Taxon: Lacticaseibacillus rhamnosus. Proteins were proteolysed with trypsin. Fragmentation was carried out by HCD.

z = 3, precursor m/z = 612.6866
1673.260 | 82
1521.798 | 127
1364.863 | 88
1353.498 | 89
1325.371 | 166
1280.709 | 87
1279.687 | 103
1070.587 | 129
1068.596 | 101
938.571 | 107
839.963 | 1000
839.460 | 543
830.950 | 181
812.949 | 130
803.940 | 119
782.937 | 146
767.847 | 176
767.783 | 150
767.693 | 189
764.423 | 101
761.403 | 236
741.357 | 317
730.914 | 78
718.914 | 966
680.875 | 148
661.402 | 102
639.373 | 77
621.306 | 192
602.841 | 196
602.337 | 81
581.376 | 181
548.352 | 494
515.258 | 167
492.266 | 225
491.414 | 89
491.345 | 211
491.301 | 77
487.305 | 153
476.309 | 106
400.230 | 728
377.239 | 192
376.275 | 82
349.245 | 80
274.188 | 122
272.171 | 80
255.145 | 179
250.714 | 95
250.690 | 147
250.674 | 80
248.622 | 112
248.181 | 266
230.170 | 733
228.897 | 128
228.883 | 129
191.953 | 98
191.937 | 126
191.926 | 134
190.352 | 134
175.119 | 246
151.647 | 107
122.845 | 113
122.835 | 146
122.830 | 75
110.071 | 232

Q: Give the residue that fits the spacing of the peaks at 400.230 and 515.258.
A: The difference is 115.028, which corresponds to aspartate (D), residue mass 115.027.

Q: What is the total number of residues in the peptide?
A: It has 11 residues.

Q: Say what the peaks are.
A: 175.12: y1, 272.17: y2, 400.23: y3, 515.26: y4, 741.36: y6, 680.88: y9^2, 377.24: b1, 476.31: b2, 639.37: b3, 548.35: b5^2, 661.40: b7^2, 718.91: b8^2, 782.94: b9^2, 255.15: y2-NH3, 349.25: a1, 230.17: cleaved tag

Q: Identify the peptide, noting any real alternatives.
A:
1) [+229.1629]-FVYVK[+229.1629]PEDQPR [99%]